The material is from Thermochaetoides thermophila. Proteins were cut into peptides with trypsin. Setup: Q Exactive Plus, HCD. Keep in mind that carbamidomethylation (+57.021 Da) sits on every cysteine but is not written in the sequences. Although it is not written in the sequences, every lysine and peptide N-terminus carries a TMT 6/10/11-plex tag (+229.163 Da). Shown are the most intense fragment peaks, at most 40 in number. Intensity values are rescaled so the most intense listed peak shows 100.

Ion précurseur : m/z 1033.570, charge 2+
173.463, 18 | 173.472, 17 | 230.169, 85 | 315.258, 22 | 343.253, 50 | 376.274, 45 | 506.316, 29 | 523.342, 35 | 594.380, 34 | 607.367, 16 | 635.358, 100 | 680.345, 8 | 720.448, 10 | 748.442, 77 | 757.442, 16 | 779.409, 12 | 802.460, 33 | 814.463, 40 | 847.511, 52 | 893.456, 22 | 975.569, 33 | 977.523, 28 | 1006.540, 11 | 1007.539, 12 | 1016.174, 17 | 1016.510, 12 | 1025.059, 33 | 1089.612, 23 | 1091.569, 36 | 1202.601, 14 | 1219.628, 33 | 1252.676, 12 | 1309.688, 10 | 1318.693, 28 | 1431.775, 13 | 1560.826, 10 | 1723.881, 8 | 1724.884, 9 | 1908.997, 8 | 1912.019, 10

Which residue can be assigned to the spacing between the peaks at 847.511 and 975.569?
The observed gap, 128.058, agrees with the residue mass of glutamine (Q), 128.059.

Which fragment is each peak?
230.17 -> tag ion, 315.26 -> a1, 343.25 -> b1, 376.27 -> y1, 506.32 -> b2, 523.34 -> y2, 594.38 -> y3, 607.37 -> a3, 635.36 -> b3, 720.45 -> a4, 748.44 -> b4, 757.44 -> y4, 814.46 -> y5, 847.51 -> b5, 975.57 -> b6, 977.52 -> y6, 1025.06 -> precursor-NH3(2+), 1089.61 -> b7, 1091.57 -> y7, 1202.60 -> y8-NH3, 1219.63 -> y8, 1252.68 -> b8, 1309.69 -> b9, 1318.69 -> y9, 1431.78 -> y10, 1560.83 -> y11, 1723.88 -> y12, 1724.88 -> y12 13C

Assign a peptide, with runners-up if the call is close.
LYEIVQNYGYAFK
Est. probability: 99%

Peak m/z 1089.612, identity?
m/z 1089.612 = b7; the first 7 residues (LYEIVQN), charge 1+.

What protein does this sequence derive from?
Cyanate hydratase (cyn1, G0SGF2, Chaetomium thermophilum), residues 107 to 119.

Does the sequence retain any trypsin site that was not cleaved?
No missed sites.